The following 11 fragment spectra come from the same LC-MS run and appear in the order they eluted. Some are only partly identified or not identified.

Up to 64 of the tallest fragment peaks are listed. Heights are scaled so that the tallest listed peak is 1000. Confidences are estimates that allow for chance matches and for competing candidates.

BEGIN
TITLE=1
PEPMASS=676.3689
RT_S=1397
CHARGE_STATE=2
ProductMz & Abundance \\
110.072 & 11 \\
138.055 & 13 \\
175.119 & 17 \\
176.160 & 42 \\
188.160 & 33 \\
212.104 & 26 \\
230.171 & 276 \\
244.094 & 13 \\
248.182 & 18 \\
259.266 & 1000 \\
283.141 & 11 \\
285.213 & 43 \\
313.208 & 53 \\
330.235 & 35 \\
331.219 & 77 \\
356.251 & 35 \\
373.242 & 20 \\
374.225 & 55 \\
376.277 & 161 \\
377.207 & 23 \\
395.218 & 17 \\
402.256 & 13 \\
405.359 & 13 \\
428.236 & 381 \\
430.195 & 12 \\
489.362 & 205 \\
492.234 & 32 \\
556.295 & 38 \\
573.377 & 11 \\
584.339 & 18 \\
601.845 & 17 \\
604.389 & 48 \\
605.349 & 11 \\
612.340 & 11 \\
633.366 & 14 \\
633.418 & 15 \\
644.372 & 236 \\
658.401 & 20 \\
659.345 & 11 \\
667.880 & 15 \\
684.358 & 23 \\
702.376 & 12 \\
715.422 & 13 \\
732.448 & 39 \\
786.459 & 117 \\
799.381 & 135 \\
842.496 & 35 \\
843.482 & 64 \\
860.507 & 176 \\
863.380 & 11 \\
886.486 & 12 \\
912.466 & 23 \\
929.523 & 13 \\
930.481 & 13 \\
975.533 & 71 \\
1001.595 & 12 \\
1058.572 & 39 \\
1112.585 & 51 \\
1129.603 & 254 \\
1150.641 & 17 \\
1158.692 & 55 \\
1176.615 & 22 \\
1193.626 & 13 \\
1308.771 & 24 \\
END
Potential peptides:
1) (tmt)-M(ox)N(deam)QQDIK(tmt), very high, 99%
Modifications: a TMT 6/10/11-plex tag on the N-terminus, oxidation on M1, deamidation on N2 and a TMT 6/10/11-plex tag on K7; Precursor mass error: +1.0 ppm; Matched intensity: 46%; Species: Bacillus subtilis
Fragment matches: 376.277 -> y1, 489.362 -> y2, 604.389 -> y3, 732.448 -> y4, 860.507 -> y5, 975.533 -> y6, 377.207 -> b1, 492.234 -> b2, 863.380 -> b5, 715.422 -> y4-NH3, 842.496 -> y5-H2O, 843.482 -> y5-NH3, 428.236 -> b2-CH4SO, 556.295 -> b3-CH4SO, 684.358 -> b4-CH4SO, 799.381 -> b5-CH4SO, 912.466 -> b6-CH4SO, 644.372 -> precursor-CH4SO++, 230.171 -> tag ion

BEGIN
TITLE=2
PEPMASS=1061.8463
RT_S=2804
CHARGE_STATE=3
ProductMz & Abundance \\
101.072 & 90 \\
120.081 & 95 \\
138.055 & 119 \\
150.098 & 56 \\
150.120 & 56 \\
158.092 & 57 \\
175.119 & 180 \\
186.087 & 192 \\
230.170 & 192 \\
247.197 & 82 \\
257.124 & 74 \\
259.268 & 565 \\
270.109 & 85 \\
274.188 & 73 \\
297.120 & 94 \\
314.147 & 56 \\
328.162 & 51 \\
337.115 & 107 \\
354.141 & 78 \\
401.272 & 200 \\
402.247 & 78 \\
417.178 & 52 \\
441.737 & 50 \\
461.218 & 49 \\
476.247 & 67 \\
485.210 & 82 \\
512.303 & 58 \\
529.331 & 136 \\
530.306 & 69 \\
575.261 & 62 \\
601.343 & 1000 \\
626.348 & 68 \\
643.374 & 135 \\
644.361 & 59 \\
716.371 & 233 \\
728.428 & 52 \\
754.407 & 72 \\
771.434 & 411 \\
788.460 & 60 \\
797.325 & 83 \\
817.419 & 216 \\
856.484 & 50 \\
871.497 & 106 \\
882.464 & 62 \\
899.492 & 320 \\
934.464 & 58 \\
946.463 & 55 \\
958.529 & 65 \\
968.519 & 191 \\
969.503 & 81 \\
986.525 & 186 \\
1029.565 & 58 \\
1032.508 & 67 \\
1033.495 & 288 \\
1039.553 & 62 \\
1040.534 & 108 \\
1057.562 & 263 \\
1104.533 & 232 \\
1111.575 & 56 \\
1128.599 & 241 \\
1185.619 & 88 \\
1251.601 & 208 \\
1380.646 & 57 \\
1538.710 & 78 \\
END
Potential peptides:
1) (tmt)-KQNQQSASGQGQFGTEFASETNVQQVR, low, 55%
Fragment matches: 175.119 -> y1, 274.188 -> y2, 402.247 -> y3, 530.306 -> y4, 728.428 -> b4, 856.484 -> b5, 158.092 -> y1-NH3, 1033.495 -> y19-NH3++, 101.072 -> immonium Q, 120.081 -> immonium F, 230.170 -> tag ion

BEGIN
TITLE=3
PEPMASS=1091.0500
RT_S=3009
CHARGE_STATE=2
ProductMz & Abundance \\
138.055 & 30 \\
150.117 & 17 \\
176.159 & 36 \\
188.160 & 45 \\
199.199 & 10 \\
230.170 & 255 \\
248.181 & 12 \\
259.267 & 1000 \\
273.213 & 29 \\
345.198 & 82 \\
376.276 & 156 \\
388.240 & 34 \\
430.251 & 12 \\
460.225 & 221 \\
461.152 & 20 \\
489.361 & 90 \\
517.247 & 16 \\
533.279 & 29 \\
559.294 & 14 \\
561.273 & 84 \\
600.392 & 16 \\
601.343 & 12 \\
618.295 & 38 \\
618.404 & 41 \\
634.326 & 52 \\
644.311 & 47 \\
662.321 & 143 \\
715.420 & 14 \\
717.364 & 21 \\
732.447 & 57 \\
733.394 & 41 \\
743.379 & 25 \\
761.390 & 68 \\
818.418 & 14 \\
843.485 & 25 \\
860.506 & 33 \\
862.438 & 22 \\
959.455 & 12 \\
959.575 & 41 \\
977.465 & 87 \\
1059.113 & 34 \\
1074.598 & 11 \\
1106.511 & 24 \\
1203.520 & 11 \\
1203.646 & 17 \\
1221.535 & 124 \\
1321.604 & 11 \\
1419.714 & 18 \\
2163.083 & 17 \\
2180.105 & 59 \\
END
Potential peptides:
1) (tmt)-DDTTVTDEDVQNELK(tmt) as its M+1 isotope, very high, 99%
Modifications: a TMT 6/10/11-plex tag on the N-terminus and a TMT 6/10/11-plex tag on K15; Matched intensity: 58%; Species: Bacillus subtilis
Fragment matches: 376.276 -> y1, 489.361 -> y2, 618.404 -> y3, 732.447 -> y4, 860.506 -> y5, 959.575 -> y6, 1074.598 -> y7, 1203.646 -> y8, 1419.714 -> y10, 345.198 -> b1, 460.225 -> b2, 561.273 -> b3, 662.321 -> b4, 761.390 -> b5, 862.438 -> b6, 977.465 -> b7, 1106.511 -> b8, 1221.535 -> b9, 600.392 -> y3-H2O, 715.420 -> y4-NH3, 843.485 -> y5-NH3, 644.311 -> b4-H2O, 743.379 -> b5-H2O, 959.455 -> b7-H2O, 1203.520 -> b9-H2O, 533.279 -> a3, 634.326 -> a4, 733.394 -> a5, 2180.105 -> precursor, 461.152 -> int(TDED), 230.170 -> tag ion

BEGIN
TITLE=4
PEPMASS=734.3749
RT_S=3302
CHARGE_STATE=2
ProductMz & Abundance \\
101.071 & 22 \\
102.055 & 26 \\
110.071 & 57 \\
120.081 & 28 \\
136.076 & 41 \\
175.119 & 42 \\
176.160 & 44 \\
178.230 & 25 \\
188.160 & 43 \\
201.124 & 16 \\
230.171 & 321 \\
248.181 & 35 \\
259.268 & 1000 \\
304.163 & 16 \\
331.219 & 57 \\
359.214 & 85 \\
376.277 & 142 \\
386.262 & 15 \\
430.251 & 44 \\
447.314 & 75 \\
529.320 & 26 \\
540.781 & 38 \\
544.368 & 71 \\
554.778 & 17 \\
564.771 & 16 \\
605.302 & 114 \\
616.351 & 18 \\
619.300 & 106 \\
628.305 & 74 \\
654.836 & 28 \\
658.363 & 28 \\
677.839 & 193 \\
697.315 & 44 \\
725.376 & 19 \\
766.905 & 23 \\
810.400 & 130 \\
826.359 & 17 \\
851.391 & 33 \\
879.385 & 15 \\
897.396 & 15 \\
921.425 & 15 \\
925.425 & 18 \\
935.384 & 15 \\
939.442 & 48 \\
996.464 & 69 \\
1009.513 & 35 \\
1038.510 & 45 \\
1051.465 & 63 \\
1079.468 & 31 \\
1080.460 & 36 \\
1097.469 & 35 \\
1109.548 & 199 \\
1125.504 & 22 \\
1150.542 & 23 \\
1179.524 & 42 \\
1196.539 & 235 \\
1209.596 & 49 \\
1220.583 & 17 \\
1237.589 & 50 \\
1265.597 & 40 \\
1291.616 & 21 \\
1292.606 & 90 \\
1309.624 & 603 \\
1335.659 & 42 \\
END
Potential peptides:
1) (tmt)-EAVEAAGGTAEVI plus a sodium ion in place of a proton (+21.982 Da), site not determined, low, 40%
Fragment matches: 810.400 -> y9, 939.442 -> y10, 1038.510 -> y11, 1109.548 -> y12, 359.214 -> b1, 430.251 -> b2, 529.320 -> b3, 658.363 -> b4, 1237.589 -> b11, 921.425 -> y10-H2O, 331.219 -> a1, 1209.596 -> a11, 725.376 -> precursor-H2O++, 102.055 -> immonium E, 230.171 -> tag ion

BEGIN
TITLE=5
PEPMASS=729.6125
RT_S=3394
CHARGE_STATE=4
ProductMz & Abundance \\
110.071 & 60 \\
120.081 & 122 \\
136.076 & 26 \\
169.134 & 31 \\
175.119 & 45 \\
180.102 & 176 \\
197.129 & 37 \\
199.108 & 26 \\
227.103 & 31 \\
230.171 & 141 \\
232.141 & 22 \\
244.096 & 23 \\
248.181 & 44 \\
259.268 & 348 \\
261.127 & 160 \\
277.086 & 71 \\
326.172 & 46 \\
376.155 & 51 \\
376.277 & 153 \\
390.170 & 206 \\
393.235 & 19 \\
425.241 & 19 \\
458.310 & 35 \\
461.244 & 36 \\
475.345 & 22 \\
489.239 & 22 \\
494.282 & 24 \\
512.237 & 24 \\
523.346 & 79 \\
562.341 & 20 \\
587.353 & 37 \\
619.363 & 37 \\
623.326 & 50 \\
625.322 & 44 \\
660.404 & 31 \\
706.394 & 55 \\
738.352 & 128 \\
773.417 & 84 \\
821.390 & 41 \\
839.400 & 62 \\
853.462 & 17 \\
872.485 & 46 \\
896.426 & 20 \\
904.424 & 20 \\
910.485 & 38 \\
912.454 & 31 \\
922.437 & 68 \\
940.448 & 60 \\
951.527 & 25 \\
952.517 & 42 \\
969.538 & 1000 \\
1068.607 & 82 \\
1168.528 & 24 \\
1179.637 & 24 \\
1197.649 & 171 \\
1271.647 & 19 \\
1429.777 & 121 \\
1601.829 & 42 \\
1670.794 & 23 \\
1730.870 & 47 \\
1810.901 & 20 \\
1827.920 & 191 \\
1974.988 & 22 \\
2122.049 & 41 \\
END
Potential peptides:
1) (tmt)-YTEDTTFPEGDLRNEQEHFK(tmt) as its M+1 isotope, very high, 99%
Modifications: a TMT 6/10/11-plex tag on the N-terminus and a TMT 6/10/11-plex tag on K20; Matched intensity: 33%; Species: Bacillus subtilis
Fragment matches: 376.277 -> y1, 523.346 -> y2, 660.404 -> y3, 1429.777 -> y9, 1601.829 -> y11, 1730.870 -> y12, 1827.920 -> y13, 1974.988 -> y14, 393.235 -> b1, 494.282 -> b2, 623.326 -> b3, 738.352 -> b4, 839.400 -> b5, 940.448 -> b6, 706.394 -> y9-H2O++, 1810.901 -> y13-NH3, 821.390 -> b5-H2O, 922.437 -> b6-H2O, 912.454 -> a6, 512.237 -> int(PEGDL), 110.071 -> immonium H, 120.081 -> immonium F, 136.076 -> immonium Y, 230.171 -> tag ion

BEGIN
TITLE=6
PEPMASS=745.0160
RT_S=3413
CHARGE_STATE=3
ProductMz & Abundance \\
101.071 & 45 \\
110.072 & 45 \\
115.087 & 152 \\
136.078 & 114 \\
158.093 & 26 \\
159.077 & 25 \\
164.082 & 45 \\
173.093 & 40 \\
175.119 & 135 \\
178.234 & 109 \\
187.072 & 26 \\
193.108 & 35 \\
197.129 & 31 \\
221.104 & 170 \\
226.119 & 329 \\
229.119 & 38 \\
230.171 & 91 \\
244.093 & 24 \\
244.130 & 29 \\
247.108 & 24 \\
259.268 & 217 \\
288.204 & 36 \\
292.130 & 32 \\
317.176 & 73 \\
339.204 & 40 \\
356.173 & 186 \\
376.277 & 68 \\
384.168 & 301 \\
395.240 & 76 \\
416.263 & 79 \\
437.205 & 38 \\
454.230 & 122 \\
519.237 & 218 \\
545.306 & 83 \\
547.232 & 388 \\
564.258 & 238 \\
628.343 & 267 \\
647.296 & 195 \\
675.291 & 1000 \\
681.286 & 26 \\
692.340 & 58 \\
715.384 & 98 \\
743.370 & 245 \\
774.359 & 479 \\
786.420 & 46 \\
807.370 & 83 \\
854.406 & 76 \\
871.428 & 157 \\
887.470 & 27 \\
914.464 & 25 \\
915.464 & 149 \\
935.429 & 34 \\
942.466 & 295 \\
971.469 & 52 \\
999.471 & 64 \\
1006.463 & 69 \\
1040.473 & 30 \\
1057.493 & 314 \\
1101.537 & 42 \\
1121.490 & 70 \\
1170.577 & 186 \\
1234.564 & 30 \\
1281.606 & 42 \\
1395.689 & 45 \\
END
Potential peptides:
1) YGYYQVPQLDAQDM(ox)EQLR, very high, 99%
Modifications: oxidation on M14; Precursor mass error: +4.7 ppm; Matched intensity: 52%; Species: Bacillus subtilis
Fragment matches: 175.119 -> y1, 288.204 -> y2, 416.263 -> y3, 545.306 -> y4, 692.340 -> y5, 807.370 -> y6, 935.429 -> y7, 1006.463 -> y8, 1121.490 -> y9, 1234.564 -> y10, 675.291 -> b5, 774.359 -> b6, 999.471 -> b8, 158.093 -> y1-NH3, 628.343 -> y5-CH4SO, 743.370 -> y6-CH4SO, 871.428 -> y7-CH4SO, 942.466 -> y8-CH4SO, 1057.493 -> y9-CH4SO, 1170.577 -> y10-CH4SO, 1395.689 -> y12-CH4SO, 971.469 -> a8, 339.204 -> int(PQL), 454.230 -> int(PQLD), 101.071 -> immonium Q, 136.078 -> immonium Y

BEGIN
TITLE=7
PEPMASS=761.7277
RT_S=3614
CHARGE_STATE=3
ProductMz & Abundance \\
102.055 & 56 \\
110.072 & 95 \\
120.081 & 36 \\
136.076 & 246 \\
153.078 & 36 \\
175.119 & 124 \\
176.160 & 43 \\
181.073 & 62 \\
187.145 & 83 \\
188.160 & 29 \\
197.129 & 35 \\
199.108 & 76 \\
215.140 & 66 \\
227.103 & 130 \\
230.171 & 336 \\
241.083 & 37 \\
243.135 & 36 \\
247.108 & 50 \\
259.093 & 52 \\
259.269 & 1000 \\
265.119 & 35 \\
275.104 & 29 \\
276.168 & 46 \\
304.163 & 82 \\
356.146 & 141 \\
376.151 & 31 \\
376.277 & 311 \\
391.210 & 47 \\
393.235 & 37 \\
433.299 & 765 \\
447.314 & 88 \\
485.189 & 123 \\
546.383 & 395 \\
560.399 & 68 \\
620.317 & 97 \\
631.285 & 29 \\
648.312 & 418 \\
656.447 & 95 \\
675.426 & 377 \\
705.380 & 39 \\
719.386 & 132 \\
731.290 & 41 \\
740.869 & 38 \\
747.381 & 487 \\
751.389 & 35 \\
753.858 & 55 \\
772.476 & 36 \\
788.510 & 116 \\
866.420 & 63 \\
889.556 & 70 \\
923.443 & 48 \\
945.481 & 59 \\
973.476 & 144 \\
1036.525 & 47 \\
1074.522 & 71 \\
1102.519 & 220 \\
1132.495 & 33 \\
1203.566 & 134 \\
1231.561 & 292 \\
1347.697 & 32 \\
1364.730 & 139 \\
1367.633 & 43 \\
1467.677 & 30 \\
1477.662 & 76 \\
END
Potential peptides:
1) SFRQEVPEEEYTIELGK(tmt), very high, 99%
Modifications: a TMT 6/10/11-plex tag on K17; Precursor mass error: -0.9 ppm; Matched intensity: 69%; Species: Bacillus subtilis
Fragment matches: 376.277 -> y1, 433.299 -> y2, 546.383 -> y3, 675.426 -> y4, 788.510 -> y5, 889.556 -> y6, 391.210 -> b3, 648.312 -> b5, 747.381 -> b6, 973.476 -> b8, 1102.519 -> b9, 1231.561 -> b10, 631.285 -> b5-NH3, 1477.662 -> b12-H2O, 620.317 -> a5, 719.386 -> a6, 945.481 -> a8, 1074.522 -> a9, 1203.566 -> a10, 187.145 -> int(TI-CO), 197.129 -> int(VP), 199.108 -> int(PE-CO), 215.140 -> int(TI), 227.103 -> int(PE), 241.083 -> int(EE-H2O), 243.135 -> int(IE), 247.108 -> int(YT-H2O), 259.093 -> int(EE), 265.119 -> int(YT), 356.146 -> int(PEE), 485.189 -> int(PEEE), 102.055 -> immonium E, 120.081 -> immonium F, 136.076 -> immonium Y, 230.171 -> tag ion

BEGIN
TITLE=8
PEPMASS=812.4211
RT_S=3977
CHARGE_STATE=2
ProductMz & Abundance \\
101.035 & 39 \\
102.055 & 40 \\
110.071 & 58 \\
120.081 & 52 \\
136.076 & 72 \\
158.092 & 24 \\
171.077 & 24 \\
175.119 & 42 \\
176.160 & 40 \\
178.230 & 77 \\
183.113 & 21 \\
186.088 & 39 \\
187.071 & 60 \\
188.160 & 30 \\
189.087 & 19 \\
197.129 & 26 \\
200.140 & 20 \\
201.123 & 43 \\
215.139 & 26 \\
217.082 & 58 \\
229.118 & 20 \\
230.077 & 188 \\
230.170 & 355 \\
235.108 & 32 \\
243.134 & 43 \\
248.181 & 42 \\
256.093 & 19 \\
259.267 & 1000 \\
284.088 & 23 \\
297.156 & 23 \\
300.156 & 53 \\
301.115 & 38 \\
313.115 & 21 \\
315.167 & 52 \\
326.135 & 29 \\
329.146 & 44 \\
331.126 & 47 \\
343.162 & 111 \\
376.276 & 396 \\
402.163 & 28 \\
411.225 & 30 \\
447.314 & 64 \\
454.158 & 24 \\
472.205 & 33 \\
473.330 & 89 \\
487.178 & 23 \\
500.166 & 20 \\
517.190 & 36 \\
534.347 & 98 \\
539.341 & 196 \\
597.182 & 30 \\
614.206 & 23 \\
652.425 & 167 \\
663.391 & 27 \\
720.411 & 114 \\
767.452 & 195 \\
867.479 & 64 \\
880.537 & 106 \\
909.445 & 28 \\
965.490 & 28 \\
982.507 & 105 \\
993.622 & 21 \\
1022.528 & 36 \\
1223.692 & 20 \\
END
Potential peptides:
1) TDNADNLIDLYK(tmt), very high, 99%
Modifications: a TMT 6/10/11-plex tag on K12; Precursor mass error: -4.8 ppm; Matched intensity: 39%; Species: Bacillus subtilis
Fragment matches: 376.276 -> y1, 539.341 -> y2, 652.425 -> y3, 767.452 -> y4, 880.537 -> y5, 993.622 -> y6, 217.082 -> b2, 331.126 -> b3, 402.163 -> b4, 517.190 -> b5, 313.115 -> b3-H2O, 500.166 -> b5-NH3, 614.206 -> b6-NH3, 189.087 -> a2, 301.115 -> int(DNA), 343.162 -> int(DNL), 136.076 -> immonium Y, 230.170 -> tag ion

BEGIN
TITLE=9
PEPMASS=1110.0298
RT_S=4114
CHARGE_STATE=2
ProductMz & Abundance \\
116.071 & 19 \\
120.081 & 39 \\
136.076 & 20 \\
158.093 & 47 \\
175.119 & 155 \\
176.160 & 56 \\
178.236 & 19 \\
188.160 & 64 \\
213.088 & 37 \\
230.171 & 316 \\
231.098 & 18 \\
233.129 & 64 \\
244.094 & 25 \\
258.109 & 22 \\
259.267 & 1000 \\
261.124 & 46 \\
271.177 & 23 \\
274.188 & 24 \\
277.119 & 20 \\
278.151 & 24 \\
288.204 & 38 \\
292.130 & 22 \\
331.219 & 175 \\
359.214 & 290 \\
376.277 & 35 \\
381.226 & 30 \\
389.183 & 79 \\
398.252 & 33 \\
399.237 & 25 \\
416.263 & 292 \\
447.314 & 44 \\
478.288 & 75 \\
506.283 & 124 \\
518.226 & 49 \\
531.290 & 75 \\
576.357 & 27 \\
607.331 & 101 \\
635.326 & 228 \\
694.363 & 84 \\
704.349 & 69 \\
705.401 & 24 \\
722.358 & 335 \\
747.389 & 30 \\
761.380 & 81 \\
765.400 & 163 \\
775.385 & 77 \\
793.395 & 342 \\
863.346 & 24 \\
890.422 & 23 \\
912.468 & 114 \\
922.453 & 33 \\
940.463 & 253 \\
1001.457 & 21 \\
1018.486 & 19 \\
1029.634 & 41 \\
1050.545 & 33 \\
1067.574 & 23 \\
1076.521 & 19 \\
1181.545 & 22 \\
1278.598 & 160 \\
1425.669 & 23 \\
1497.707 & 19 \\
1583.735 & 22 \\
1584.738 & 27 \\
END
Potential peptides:
1) (tmt)-EFESAFPYQETEDQLR as its M+1 isotope, very high, 99%
Modifications: a TMT 6/10/11-plex tag on the N-terminus; Matched intensity: 73%; Species: Bacillus subtilis
Fragment matches: 175.119 -> y1, 288.204 -> y2, 416.263 -> y3, 531.290 -> y4, 761.380 -> y6, 890.422 -> y7, 1018.486 -> y8, 1181.545 -> y9, 1278.598 -> y10, 1425.669 -> y11, 1583.735 -> y13, 359.214 -> b1, 506.283 -> b2, 635.326 -> b3, 722.358 -> b4, 793.395 -> b5, 940.463 -> b6, 158.093 -> y1-NH3, 271.177 -> y2-NH3, 398.252 -> y3-H2O, 399.237 -> y3-NH3, 1001.457 -> y8-NH3, 704.349 -> b4-H2O, 775.385 -> b5-H2O, 922.453 -> b6-H2O, 331.219 -> a1, 478.288 -> a2, 607.331 -> a3, 694.363 -> a4, 765.400 -> a5, 912.468 -> a6, 213.088 -> int(ET-H2O), 231.098 -> int(ET), 233.129 -> int(PY-CO), 244.094 -> int(DQ), 258.109 -> int(QE), 261.124 -> int(PY), 277.119 -> int(FE), 292.130 -> int(YQ), 389.183 -> int(PYQ), 518.226 -> int(PYQE), 120.081 -> immonium F, 136.076 -> immonium Y, 230.171 -> tag ion, 1584.738 -> y13 13C

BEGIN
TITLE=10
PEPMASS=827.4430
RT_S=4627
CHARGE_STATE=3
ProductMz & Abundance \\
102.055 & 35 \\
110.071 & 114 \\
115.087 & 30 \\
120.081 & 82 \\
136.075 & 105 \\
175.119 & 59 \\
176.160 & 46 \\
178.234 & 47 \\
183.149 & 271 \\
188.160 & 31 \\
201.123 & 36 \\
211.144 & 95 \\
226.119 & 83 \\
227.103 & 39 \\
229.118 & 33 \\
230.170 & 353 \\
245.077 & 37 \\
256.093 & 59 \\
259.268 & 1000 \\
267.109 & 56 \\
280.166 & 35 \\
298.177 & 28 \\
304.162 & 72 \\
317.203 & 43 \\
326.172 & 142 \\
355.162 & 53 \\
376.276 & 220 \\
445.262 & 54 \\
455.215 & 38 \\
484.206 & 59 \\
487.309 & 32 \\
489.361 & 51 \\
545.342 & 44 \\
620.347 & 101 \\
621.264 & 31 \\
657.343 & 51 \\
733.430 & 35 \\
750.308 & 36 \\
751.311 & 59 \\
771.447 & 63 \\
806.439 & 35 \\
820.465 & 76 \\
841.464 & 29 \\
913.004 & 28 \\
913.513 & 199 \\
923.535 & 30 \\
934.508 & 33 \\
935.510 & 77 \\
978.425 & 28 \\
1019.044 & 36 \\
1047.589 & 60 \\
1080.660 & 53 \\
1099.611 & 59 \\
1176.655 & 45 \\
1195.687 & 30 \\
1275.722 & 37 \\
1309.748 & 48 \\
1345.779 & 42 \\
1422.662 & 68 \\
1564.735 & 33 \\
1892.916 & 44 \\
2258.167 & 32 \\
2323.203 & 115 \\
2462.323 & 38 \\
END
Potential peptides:
1) (tmt)-SQPDALIESDDAAVTQVIK(tmt), carrying a sodium ion in place of a proton (+21.982 Da) at an undetermined site, low, 40%
Fragment matches: 376.276 -> y1, 489.361 -> y2, 317.203 -> b1, 445.262 -> b2, 657.343 -> b4, 841.464 -> b6, 1422.662 -> b11, 1564.735 -> b13, 1892.916 -> b16, 102.055 -> immonium E, 230.170 -> tag ion

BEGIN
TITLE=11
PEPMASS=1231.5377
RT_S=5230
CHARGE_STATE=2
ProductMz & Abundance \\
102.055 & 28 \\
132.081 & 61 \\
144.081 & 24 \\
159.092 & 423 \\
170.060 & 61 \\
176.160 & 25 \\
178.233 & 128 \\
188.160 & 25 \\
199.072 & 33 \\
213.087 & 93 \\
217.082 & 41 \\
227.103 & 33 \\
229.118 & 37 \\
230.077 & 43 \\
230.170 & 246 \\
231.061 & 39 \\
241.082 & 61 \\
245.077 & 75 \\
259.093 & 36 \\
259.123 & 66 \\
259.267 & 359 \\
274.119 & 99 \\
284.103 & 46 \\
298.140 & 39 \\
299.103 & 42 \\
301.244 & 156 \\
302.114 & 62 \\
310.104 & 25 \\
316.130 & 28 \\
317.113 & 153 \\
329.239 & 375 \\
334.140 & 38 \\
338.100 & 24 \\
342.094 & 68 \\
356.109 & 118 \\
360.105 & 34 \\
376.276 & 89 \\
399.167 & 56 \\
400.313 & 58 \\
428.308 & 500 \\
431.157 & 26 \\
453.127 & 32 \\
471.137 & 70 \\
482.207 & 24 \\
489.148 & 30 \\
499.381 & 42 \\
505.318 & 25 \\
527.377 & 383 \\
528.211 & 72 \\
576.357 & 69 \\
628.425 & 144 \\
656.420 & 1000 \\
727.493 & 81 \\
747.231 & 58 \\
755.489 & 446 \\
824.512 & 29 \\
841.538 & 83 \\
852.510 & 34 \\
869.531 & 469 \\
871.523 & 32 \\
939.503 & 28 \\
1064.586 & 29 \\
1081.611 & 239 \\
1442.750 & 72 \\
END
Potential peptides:
1) (tmt)-VVVEVNPDWEEDDEEDWE, high, 90%
Modifications: a TMT 6/10/11-plex tag on the N-terminus; Precursor mass error: -1.6 ppm; Matched intensity: 75%; Species: Bacillus subtilis
Fragment matches: 334.140 -> y2, 329.239 -> b1, 428.308 -> b2, 527.377 -> b3, 656.420 -> b4, 755.489 -> b5, 869.531 -> b6, 1081.611 -> b8, 316.130 -> y2-H2O, 431.157 -> y3-H2O, 852.510 -> b6-NH3, 1064.586 -> b8-NH3, 301.244 -> a1, 400.313 -> a2, 499.381 -> a3, 628.425 -> a4, 727.493 -> a5, 841.538 -> a6, 213.087 -> int(PD), 217.082 -> int(ED-CO), 229.118 -> int(VE), 231.061 -> int(DD), 241.082 -> int(EE-H2O), 245.077 -> int(ED), 259.093 -> int(EE), 274.119 -> int(DW-CO), 302.114 -> int(DW), 342.094 -> int(EDD-H2O), 360.105 -> int(EDD), 399.167 -> int(PDW), 489.148 -> int(EEDD), 528.211 -> int(PDWE), 102.055 -> immonium E, 159.092 -> immonium W, 230.170 -> tag ion

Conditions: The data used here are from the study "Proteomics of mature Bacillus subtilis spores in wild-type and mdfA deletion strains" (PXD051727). The sample analysed here came from Bacillus subtilis PY79. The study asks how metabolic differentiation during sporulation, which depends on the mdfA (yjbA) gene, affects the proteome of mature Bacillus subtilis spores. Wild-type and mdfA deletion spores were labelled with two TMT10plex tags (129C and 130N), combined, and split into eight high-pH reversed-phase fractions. The sample: strain: PY79; material: mature spores; extract: high pH reversed-phase peptide fraction; fraction: 1. The protease here was trypsin. Acquired on Orbitrap Fusion.